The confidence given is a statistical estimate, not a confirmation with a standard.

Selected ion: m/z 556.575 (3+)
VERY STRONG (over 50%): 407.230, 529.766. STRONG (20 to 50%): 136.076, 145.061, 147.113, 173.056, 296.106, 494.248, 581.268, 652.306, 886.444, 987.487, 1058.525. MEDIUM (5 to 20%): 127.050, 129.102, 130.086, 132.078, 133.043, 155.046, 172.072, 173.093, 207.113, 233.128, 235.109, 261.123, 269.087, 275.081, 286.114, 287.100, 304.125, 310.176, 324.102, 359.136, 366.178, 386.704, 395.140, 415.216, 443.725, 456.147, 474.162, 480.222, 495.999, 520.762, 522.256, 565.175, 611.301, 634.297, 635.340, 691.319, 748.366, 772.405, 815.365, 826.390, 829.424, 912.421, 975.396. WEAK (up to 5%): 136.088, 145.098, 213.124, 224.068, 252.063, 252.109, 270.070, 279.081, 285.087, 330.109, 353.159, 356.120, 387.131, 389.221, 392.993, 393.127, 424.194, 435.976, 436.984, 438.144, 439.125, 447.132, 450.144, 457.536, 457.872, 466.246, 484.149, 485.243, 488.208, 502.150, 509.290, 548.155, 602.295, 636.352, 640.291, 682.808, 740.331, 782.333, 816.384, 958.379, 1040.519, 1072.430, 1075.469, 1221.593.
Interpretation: DGNC[Carbamidomethyl]YATGGHLDPYK
Confidence in the match: 0.99
Other possibilities: -
Mods: carbamidomethylation on C4
Calculated mass: 1666.7046 Da
Matched intensity: 70%
Backbone bonds with an ion: 13 of 14
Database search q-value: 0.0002
Protein match: DNA, SC038 (AO090038000258, Q2U2Z5)
Species: Aspergillus oryzae
Neutral mass: 1666.703 Da
Annotated peaks:
129.102  y(1)-H2O
130.086  y(1)-NH3
133.043  imm(C(cam))
136.076  imm(Y)
145.061  a(2)
145.098  int AT-CO
147.113  y(1)
155.046  b(2)-H2O
172.072  int GN
173.056  b(2)
173.093  int AT
207.113  int YA-CO
233.128  int PY-CO
235.109  int YA
252.109  int GGH
261.123  int PY
269.087  b(3)-H2O
270.070  b(3)-NH3
275.081  int NC[Carbamidomethyl]
287.100  b(3)
296.106  int C[Carbamidomethyl]Y-CO
310.176  y(2)
324.102  int C[Carbamidomethyl]Y
353.159  int TGGH
366.178  int HLD
386.704  y(6)++
389.221  y(3)-H2O
395.140  int C[Carbamidomethyl]YA
407.230  y(3)
415.216  y(7)++
438.144  int NC[Carbamidomethyl]Y
443.725  y(8)++
447.132  b(4)
485.243  y(9)-H2O++
494.248  y(9)++
520.762  y(10)-H2O++
522.256  y(4)
529.766  y(10)++
602.295  y(11)-H2O++
611.301  y(11)++
635.340  y(5)
682.808  y(12)-NH3++
691.319  y(12)++
772.405  y(6)
829.424  y(7)
886.444  y(8)
987.487  y(9)
1040.519  y(10)-H2O
1058.525  y(10)
1221.593  y(11)

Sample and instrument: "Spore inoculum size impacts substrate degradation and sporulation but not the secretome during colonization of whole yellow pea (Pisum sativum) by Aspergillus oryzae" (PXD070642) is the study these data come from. Species in the dataset: Lathyrus oleraceus and Aspergillus oryzae RIB40. Protease: trypsin. Instrument for these spectra: Orbitrap Exploris 480.